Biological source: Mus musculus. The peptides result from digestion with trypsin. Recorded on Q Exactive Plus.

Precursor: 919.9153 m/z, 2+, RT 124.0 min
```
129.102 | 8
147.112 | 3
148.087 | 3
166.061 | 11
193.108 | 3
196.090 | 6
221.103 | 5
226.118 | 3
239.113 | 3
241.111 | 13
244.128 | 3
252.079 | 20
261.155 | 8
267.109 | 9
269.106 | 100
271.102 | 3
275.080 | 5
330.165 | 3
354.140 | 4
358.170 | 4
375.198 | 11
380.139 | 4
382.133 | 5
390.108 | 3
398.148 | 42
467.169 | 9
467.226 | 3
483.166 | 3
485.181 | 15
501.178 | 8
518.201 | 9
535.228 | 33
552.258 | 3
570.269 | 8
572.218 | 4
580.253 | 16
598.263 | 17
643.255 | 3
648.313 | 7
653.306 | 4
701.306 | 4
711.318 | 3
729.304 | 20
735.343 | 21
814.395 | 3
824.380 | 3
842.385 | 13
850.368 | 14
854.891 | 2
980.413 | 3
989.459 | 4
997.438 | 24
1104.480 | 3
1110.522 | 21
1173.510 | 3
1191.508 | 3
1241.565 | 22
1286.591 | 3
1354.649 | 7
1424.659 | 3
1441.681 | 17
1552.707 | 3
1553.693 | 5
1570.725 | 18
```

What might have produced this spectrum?
MHESLMLFDSIC(+57.02)NNK (confident)

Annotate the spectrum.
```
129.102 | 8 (y1-H2O)
147.112 | 3 (y1)
148.087 | 3 (unknown)
166.061 | 11 (unknown)
193.108 | 3 (unknown)
196.090 | 6 (unknown)
221.103 | 5 (unknown)
226.118 | 3 (unknown)
239.113 | 3 (int(HE-CO))
241.111 | 13 (a2)
244.128 | 3 (y2-NH3)
252.079 | 20 (unknown)
261.155 | 8 (y2)
267.109 | 9 (int(HE))
269.106 | 100 (b2)
271.102 | 3 (unknown)
275.080 | 5 (int(C(+57.02)N))
330.165 | 3 (int(ESL))
354.140 | 4 (int(HES))
358.170 | 4 (y3-NH3)
375.198 | 11 (y3)
380.139 | 4 (b3-H2O)
382.133 | 5 (unknown)
390.108 | 3 (unknown)
398.148 | 42 (b3)
467.169 | 9 (b4-H2O)
467.226 | 3 (int(HESL))
483.166 | 3 (unknown)
485.181 | 15 (b4)
501.178 | 8 (unknown)
518.201 | 9 (y4-NH3)
535.228 | 33 (y4)
552.258 | 3 (unknown)
570.269 | 8 (a5)
572.218 | 4 (unknown)
580.253 | 16 (b5-H2O)
598.263 | 17 (b5)
643.255 | 3 (unknown)
648.313 | 7 (y5)
653.306 | 4 (unknown)
701.306 | 4 (a6)
711.318 | 3 (unknown)
729.304 | 20 (b6)
735.343 | 21 (y6)
814.395 | 3 (a7)
824.380 | 3 (b7-H2O)
842.385 | 13 (b7)
850.368 | 14 (y7)
854.891 | 2 (unknown)
980.413 | 3 (y8-NH3)
989.459 | 4 (b8)
997.438 | 24 (y8)
1104.480 | 3 (b9)
1110.522 | 21 (y9)
1173.510 | 3 (b10-H2O)
1191.508 | 3 (b10)
1241.565 | 22 (y10)
1286.591 | 3 (b11-H2O)
1354.649 | 7 (y11)
1424.659 | 3 (y12-NH3)
1441.681 | 17 (y12)
1552.707 | 3 (y13-H2O)
1553.693 | 5 (y13-NH3)
1570.725 | 18 (y13)
```

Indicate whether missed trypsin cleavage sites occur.
No site was missed.